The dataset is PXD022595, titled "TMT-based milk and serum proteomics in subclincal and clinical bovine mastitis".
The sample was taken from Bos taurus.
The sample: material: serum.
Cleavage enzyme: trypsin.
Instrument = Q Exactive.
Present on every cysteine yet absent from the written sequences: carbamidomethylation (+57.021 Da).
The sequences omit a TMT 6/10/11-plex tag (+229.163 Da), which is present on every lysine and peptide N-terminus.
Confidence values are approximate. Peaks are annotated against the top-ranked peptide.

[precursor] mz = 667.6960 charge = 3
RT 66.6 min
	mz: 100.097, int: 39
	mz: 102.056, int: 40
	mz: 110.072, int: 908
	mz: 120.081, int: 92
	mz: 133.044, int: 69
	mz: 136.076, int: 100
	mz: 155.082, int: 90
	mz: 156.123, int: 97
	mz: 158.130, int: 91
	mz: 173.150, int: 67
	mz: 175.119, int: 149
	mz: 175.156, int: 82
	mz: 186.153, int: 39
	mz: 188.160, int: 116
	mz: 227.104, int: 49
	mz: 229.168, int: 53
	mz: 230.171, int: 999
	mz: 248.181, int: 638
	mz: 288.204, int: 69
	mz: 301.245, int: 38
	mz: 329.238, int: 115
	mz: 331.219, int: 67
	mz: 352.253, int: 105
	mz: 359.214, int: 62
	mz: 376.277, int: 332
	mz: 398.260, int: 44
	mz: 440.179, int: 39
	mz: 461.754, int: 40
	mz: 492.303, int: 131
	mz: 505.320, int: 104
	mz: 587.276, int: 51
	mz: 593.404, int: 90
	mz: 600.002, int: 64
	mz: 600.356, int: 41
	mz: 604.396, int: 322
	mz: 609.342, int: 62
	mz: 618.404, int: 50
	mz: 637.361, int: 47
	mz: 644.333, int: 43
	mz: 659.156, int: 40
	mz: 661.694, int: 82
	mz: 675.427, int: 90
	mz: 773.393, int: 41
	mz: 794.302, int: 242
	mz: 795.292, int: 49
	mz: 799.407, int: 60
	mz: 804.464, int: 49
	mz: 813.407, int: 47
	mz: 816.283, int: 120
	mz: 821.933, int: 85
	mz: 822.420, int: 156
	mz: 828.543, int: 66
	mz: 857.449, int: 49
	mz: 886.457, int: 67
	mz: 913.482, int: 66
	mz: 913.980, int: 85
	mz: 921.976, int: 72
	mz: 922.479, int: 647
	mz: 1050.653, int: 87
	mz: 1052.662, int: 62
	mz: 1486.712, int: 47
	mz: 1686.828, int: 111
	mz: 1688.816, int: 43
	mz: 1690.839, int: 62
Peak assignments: 102.06 [E immonium], 133.04 [C(cam) immonium], 230.17 [intact tag], 331.22 [a1], 359.21 [b1], 376.28 [y1], 505.32 [y2], 587.28 [b5^2], 593.40 [y6^2], 618.40 [y3], 661.69 [parent-H2O^3], 813.41 [b9^2], 816.28 [b4], 821.93 [y9^2], 828.54 [y5]
ID: ECCDKPLLEK with a sodium ion in place of a proton (+21.982 Da); the site is not settled, probability 40%
Measured neutral mass: 2000.066 Da